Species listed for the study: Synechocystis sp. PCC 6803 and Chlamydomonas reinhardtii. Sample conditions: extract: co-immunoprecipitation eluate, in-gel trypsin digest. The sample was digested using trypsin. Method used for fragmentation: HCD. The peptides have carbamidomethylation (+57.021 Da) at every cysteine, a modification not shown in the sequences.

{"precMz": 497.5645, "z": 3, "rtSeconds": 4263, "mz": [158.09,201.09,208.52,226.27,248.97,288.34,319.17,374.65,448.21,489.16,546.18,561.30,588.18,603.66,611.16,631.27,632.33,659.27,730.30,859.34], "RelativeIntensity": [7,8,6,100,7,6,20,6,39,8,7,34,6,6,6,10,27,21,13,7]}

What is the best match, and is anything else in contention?
PM[Oxidation]EDGLAEAIESGR
Conf.: 0.95

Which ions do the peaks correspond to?
- y(3) +SGR, 319.17
- y(4) +E, 448.21
- y(5) +I, 561.30
- y(6) +A, 632.33
- b(4), 489.16
- b(5) +G, 546.18
- b(6) +L, 659.27
- b(7) +A, 730.30
- b(8) +E, 859.34
- y(1)-NH3, 158.09
- a(6), 631.27
- internal-AE, 201.09

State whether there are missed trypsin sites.
Count: 0.

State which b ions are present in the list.
b4, b5, b6, b7 and b8.

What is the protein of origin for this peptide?
Elongation factor Tu, chloroplastic (CHLRE_12g516200v5, A8JHX9, Chlamydomonas reinhardtii), residues 595 to 608.

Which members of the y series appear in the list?
y3, y4, y5 and y6.